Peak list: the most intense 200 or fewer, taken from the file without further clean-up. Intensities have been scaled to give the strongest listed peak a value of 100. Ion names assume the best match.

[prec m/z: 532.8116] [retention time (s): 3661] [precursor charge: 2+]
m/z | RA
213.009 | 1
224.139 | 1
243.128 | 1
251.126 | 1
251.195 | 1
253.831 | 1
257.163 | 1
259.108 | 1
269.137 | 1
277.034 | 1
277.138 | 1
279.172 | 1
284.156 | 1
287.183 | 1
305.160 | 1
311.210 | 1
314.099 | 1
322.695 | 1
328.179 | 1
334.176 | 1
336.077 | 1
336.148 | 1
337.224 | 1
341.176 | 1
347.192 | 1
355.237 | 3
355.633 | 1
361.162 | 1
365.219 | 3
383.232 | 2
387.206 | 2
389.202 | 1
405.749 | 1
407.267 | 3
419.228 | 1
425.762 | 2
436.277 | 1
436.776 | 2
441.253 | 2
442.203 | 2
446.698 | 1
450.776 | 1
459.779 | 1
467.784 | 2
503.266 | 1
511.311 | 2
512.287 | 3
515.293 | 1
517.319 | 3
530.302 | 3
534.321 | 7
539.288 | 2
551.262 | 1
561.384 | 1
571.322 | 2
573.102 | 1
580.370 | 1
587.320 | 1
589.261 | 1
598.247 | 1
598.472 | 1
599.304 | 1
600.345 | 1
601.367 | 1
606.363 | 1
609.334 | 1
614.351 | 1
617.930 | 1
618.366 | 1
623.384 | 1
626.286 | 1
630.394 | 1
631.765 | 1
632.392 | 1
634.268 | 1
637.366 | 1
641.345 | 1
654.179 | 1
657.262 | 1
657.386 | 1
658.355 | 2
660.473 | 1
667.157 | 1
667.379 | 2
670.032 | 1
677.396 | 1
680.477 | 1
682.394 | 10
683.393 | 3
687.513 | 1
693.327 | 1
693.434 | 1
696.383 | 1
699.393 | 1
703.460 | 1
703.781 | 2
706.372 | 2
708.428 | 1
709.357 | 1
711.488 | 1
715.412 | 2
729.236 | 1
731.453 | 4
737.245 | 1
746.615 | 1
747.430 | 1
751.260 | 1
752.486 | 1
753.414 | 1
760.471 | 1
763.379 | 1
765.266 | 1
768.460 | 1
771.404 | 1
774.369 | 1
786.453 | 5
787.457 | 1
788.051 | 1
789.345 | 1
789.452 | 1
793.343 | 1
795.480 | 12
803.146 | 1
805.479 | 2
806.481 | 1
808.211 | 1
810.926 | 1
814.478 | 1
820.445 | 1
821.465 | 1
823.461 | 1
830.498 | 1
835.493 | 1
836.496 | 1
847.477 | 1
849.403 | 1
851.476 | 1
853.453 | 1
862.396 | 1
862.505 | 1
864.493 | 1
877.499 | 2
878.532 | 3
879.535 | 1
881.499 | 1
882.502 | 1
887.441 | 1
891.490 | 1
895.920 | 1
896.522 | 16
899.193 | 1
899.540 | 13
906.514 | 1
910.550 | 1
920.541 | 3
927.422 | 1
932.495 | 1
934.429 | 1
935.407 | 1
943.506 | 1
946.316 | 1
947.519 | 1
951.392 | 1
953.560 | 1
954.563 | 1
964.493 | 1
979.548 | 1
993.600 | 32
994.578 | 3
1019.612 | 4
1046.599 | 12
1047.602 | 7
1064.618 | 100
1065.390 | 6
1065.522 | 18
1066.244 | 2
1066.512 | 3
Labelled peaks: {"1064.618": "precursor", "896.522": "y7", "899.540": "b8", "795.480": "y6", "682.394": "y5", "786.453": "b7", "517.319": "y4-18", "512.287": "b5-18", "407.267": "y3", "683.393": "y5 isotope", "878.532": "y7-18", "355.237": "a4", "365.219": "b4-18", "530.302": "b5", "715.412": "PTLFQK internal", "658.355": "b6", "383.232": "b4", "587.320": "PTLFQ internal", "279.172": "y2", "787.457": "b7 isotope", "879.535": "y7-18 isotope"}
Rank 1: APTLFQKLF
Reliability: 0.99
Intensity explained: 48% | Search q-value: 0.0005

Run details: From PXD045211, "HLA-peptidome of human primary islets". The sample material stems from Homo sapiens. Sample conditions: material: pancreatic islets; clinical group: non-diabetic donor; treatment: none (untreated); extract: HLA class I-bound peptides (W6/32 immunoprecipitation). A protease was not used on the sample before the peptides were measured. Which instrument? timsTOF SCP.